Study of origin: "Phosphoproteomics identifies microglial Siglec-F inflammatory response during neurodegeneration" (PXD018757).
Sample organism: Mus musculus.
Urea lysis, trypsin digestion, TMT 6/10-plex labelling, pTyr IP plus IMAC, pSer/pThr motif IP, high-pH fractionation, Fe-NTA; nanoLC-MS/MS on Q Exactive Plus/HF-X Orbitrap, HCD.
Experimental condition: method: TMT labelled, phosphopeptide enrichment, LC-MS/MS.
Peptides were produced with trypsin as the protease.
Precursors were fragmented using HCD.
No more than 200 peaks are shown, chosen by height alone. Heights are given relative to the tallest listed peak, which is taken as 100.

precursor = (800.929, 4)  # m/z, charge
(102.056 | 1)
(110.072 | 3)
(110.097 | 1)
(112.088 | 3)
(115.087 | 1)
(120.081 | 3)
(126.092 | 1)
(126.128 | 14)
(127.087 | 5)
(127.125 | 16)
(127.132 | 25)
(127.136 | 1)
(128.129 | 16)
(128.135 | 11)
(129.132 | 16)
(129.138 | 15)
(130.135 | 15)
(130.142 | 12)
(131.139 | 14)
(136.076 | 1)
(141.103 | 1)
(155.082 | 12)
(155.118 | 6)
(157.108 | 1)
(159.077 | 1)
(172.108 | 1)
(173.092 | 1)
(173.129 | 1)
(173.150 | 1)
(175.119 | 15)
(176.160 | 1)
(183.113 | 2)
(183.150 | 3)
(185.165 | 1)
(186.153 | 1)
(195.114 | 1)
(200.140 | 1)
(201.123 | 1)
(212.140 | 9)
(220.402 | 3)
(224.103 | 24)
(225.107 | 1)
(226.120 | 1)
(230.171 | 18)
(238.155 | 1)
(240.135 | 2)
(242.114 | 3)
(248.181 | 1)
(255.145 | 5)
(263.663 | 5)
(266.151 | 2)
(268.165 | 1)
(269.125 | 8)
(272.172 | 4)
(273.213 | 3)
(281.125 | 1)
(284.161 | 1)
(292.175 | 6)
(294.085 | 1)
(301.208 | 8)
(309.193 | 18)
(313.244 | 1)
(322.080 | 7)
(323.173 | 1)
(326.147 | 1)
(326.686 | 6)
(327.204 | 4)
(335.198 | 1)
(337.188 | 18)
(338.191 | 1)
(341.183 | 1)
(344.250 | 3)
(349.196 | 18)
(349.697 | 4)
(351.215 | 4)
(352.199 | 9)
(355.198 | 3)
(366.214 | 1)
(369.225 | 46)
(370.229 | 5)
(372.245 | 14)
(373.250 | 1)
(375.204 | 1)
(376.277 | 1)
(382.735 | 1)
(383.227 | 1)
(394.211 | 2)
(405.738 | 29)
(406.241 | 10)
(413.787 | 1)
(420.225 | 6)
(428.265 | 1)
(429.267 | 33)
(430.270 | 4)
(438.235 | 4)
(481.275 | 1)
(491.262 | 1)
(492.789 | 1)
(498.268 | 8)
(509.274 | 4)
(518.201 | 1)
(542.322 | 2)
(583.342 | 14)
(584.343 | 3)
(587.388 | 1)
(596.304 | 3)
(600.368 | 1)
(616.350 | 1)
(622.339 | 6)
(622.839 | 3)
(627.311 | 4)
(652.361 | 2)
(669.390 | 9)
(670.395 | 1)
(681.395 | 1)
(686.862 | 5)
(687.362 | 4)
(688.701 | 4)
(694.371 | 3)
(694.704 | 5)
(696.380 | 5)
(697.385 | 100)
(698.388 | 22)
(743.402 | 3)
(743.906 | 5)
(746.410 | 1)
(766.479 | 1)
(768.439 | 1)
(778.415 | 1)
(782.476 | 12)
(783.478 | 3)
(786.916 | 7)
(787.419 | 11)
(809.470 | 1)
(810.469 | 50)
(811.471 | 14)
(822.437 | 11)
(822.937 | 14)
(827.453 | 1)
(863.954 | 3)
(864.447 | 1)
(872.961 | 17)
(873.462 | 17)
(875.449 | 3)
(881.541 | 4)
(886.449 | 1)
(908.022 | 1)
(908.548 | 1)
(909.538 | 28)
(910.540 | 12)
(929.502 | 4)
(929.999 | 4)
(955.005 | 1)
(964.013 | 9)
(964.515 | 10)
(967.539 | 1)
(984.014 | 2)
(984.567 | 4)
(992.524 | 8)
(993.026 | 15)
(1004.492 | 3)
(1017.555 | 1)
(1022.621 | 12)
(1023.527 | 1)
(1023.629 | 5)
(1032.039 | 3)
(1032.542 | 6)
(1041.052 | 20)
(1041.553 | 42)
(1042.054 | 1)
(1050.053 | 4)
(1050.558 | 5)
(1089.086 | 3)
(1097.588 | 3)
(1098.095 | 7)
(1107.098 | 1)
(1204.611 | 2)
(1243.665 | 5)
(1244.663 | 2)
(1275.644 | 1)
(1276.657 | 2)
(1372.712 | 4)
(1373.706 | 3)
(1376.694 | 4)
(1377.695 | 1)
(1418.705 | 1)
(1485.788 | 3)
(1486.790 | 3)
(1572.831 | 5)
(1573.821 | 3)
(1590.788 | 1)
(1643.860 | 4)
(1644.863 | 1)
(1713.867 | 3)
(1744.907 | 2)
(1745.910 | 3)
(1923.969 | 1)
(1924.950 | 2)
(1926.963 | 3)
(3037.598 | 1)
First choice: [+229.1629]-AAGPGNLVLPGS[+79.9663]LTASLEC[+57.0215]VK[+229.1629]EEPPR, 0.98
PTMs: a TMT 6/10/11-plex tag on the N-terminus, phosphorylation on S12, carbamidomethylation on C19 and a TMT 6/10/11-plex tag on K21
Explained intensity: 75%
Bond coverage: 22 of 25
Protein match: APC membrane recruitment protein 2 (Amer2, Q8CCJ4)
Organism: Mus musculus
Neutral mass: 3199.687 Da
Residues whose order the peaks leave open: P4-G5, P10-S12
Peak labels: 102.056 (imm E), 112.088 (imm R-NH3), 126.128 (reporter ion), 127.087 (int(GP-CO)), 127.125 (reporter ion), 127.132 (reporter ion), 127.136 (reporter ion), 128.129 (reporter ion), 128.135 (reporter ion), 129.132 (reporter ion), 129.138 (reporter ion), 130.135 (reporter ion), 130.142 (reporter ion), 131.139 (reporter ion), 155.082 (int(GP)), 157.108 (y1-H2O), 159.077 (int(AS)), 173.092 (int(TA)), 173.129 (int(SL-CO)), 175.119 (y1), 183.113 (int(SL-H2O)), 195.114 (int(PP)), 201.123 (int(SL)), 226.120 (int(AGP)), 230.171 (tag ion), 255.145 (y2-NH3), 268.165 (int(LPG)), 269.125 (int(PGN)), 272.172 (y2), 273.213 (a1), 301.208 (b1), 322.080 (int(PGS[+79.9663])), 326.147 (int(GPGN)), 327.204 (int(NLV)), 344.250 (a2), 351.215 (y3-H2O), 352.199 (y3-NH3), 369.225 (y3), 370.229 (y3 isotope), 372.245 (b2), 373.250 (b2 isotope), 429.267 (b3), 430.270 (b3 isotope), 481.275 (int(PGNLV)), 492.789 (y6(2+)), 498.268 (y4), 542.322 (y7(2+)), 583.342 (b5), 584.343 (b5 isotope), 616.350 (int(K[+229.1629]EE)), 622.339 (y8(2+)), 622.839 (y8(2+) isotope), 627.311 (y5), 669.390 (a6), 670.395 (a6 isotope), 686.862 (y9(2+)), 687.362 (y9(2+) isotope), 697.385 (b6), 698.388 (b6 isotope), 743.402 (y10(2+)), 743.906 (y10(2+) isotope), 746.410 (int(EC[+57.0215]VK[+229.1629])), 782.476 (a7), 783.478 (a7 isotope), 786.916 (y11(2+)), 787.419 (y11(2+) isotope), 810.469 (b7), 811.471 (b7 isotope), 822.437 (y12(2+)), 822.937 (y12(2+) isotope), 863.954 (y13-H2O(2+)), 872.961 (y13(2+)), 873.462 (y13(2+) isotope), 881.541 (a8), 909.538 (b8), 910.540 (b8 isotope), 929.502 (y14(2+)), 929.999 (y14(2+) isotope), 964.013 (y15-H3PO4(2+)), 964.515 (y15-H3PO4(2+) isotope), 967.539 (y6-NH3), 984.567 (y6), 992.524 (y16-H3PO4(2+)), 993.026 (y16-H3PO4(2+) isotope), 1004.492 (y15-NH3(2+)), 1022.621 (b9), 1023.629 (b9 isotope), 1041.052 (y17-H3PO4(2+)), 1041.553 (y17-H3PO4(2+) isotope), 1042.054 (y17-H3PO4(2+) 2nd isotope), 1097.588 (y18-H3PO4(2+)), 1098.095 (y18-H3PO4(2+) isotope), 1243.665 (y8), 1244.663 (y8 isotope), 1372.712 (y9), 1373.706 (y9 isotope), 1485.788 (y10), 1486.790 (y10 isotope), 1572.831 (y11), 1643.860 (y12), 1644.863 (y12 isotope), 1744.907 (y13), 1745.910 (y13 isotope)